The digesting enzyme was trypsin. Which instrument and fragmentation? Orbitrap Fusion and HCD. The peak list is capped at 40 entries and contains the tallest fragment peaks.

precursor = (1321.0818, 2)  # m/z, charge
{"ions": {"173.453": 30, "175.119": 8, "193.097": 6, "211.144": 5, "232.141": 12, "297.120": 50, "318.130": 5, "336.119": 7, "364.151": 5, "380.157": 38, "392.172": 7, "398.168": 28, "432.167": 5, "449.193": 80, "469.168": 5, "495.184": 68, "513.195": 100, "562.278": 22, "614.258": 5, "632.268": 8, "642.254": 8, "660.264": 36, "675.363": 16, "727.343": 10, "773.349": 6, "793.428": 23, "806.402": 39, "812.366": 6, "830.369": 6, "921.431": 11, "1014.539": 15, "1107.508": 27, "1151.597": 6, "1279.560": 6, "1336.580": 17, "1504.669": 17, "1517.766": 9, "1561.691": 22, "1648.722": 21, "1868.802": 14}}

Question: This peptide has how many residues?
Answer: It contains 25 residues.

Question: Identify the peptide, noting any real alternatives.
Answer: (pyro)-QGQTDFIGYSGPAGGDWDMLIGC(cam)GR
Probability: 99%

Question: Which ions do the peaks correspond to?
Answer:
175.119: y1
232.141: y2
297.120: b3
364.151: internal-TDF
380.157: b4-H2O
392.172: y3
398.168: b4
432.167: y4-NH3
449.193: y4
495.184: b5-H2O
513.195: b5
562.278: y5
632.268: a6
642.254: b6-H2O
660.264: b6
675.363: y6
773.349: b7
806.402: y7
812.366: b8-H2O
830.369: b8
921.431: y8
1107.508: y9
1279.560: y11
1336.580: y12
1504.669: y14
1561.691: y15
1648.722: y16
1868.802: y18

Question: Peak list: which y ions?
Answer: y1, y2, y3, y4, y5, y6, y7, y8, y9, y11, y12, y14, y15, y16 and y18.

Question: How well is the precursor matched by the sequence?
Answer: That is an error of +4.4 ppm, since the calculated m/z is 1321.0759.